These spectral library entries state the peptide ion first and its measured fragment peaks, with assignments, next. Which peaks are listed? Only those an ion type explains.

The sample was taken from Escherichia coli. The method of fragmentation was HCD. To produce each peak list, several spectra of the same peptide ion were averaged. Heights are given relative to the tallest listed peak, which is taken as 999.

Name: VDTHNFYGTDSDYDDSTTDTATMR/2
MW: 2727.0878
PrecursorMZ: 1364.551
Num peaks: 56
211.12 80 int TH-CO
239.11 304 int TH
252.11 177 int HN
306.16 105 y(2)
353.16 219 int THN
407.21 310 y(3)
425.21 369 a(4)
435.20 119 b(4)-H2O
453.21 445 b(4)
468.18 65 int DTHN
478.24 138 y(4)
500.22 149 int THNF
539.26 118 a(5)
549.24 58 b(5)-H2O
550.23 81 b(5)-NH3
567.25 804 b(5)
579.29 999 y(5)
686.33 233 a(6)
694.32 138 y(6)
696.31 106 b(6)-H2O
697.30 115 b(6)-NH3
714.32 746 b(6)
795.37 132 y(7)
849.39 148 a(7)
859.37 50 b(7)-H2O
860.36 78 b(7)-NH3
877.38 443 b(7)
896.41 106 y(8)
934.40 112 b(8)
983.45 744 y(9)
1017.44 59 b(9)-H2O
1035.45 52 b(9)
1098.47 464 y(10)
1150.48 201 b(10)
1206.98 81 y(21)^2
1213.50 183 y(11)
1248.99 80 y(22)-NH3^2
1257.50 158 y(22)^2
1352.54 137 b(12)
1355.54 120 precursor-H2O^2
1356.05 235 precursor-NH3^2
1376.56 465 y(12)
1491.58 117 y(13)
1578.62 510 y(14)
1630.63 91 b(14)
1693.65 228 y(15)
1745.65 112 b(15)
1794.69 172 y(16)
1833.70 102 y(17)-H2O
1851.72 788 y(17)
1996.77 66 y(18)-H2O
2014.78 549 y(18)
2149.81 81 b(19)
2161.85 334 y(19)
2258.88 75 y(20)-NH3
2275.89 284 y(20)
Conf.: 99%